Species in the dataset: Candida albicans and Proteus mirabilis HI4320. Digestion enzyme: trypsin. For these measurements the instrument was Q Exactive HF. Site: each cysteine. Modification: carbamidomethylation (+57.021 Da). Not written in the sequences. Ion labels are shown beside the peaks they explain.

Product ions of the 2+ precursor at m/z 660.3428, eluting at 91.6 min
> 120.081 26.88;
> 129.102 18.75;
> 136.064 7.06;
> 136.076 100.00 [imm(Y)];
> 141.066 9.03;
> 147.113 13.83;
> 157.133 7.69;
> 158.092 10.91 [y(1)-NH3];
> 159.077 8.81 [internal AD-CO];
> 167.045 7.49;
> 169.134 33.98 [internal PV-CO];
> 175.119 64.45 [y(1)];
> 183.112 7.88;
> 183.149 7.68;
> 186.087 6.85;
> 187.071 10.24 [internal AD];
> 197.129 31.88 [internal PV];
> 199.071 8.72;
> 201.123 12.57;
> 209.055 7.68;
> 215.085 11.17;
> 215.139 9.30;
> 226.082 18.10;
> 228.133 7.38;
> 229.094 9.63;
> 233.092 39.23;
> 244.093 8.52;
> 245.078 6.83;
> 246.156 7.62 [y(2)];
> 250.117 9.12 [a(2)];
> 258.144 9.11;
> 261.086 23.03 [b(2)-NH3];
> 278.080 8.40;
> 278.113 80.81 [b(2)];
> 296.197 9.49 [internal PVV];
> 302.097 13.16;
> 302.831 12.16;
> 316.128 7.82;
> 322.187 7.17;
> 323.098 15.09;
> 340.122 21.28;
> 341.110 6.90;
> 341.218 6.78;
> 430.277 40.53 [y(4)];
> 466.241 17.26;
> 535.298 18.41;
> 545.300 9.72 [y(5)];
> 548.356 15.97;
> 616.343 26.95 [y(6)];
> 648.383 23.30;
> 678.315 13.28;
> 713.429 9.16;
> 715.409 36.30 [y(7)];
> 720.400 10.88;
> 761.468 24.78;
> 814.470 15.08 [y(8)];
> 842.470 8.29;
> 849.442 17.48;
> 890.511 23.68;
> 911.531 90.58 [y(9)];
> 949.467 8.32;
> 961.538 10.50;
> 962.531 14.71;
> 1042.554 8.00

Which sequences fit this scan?
  YNMPVVADAIAR (secure, 99%)
Apparently also in the isolation window: ENNAEIINFVR/2 at m/z 659.84, with b(2) (244.093); y(4) (535.298); y(5) (648.383); y(6) (761.468); y(7) (890.511)